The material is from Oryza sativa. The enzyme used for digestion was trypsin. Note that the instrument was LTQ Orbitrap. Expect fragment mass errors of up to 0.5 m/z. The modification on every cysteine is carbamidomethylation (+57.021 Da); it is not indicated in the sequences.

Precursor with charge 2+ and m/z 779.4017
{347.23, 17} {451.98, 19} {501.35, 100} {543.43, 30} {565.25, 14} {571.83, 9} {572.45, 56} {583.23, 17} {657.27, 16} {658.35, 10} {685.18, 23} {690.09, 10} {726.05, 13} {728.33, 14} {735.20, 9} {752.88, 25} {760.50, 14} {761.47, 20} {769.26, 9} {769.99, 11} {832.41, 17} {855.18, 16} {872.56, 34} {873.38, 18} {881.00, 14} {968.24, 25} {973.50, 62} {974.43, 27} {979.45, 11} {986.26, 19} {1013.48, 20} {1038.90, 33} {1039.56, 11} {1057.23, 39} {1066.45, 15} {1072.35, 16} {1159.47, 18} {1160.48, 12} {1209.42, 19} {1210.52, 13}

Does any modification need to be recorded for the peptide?
No.

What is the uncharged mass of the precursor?
Using (m/z − 1.00728) × 2, the mass is 1556.789 Da.

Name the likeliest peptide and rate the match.
1. EFSQSFFLAPQEK	99%

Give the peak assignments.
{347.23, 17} [?] {451.98, 19} [?] {501.35, 100} [y4] {543.43, 30} [?] {565.25, 14} [?] {571.83, 9} [?] {572.45, 56} [y5] {583.23, 17} [?] {657.27, 16} [?] {658.35, 10} [?] {685.18, 23} [y6] {690.09, 10} [?] {726.05, 13} [b6] {728.33, 14} [?] {735.20, 9} [?] {752.88, 25} [?] {760.50, 14} [?] {761.47, 20} [?] {769.26, 9} [?] {769.99, 11} [?] {832.41, 17} [y7] {855.18, 16} [b7-18] {872.56, 34} [?] {873.38, 18} [?] {881.00, 14} [?] {968.24, 25} [b8-18] {973.50, 62} [?] {974.43, 27} [?] {979.45, 11} [y8] {986.26, 19} [b8] {1013.48, 20} [?] {1038.90, 33} [?] {1039.56, 11} [b9-18] {1057.23, 39} [b9] {1066.45, 15} [y9] {1072.35, 16} [?] {1159.47, 18} [?] {1160.48, 12} [?] {1209.42, 19} [?] {1210.52, 13} [?]

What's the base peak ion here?
The ion y4 gives the peak at m/z 501.35; it corresponds to the last 4 residues (PQEK), charge 1+.

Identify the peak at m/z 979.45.
The annotation at m/z 979.45 is y8, which stands for the last 8 residues (FFLAPQEK), charge 1+.

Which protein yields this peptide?
OSJNBa0069D17.2 protein (Os04g0372800, A3ASY7), residues 116 to 128 (not unique: other genes encoding it, 2).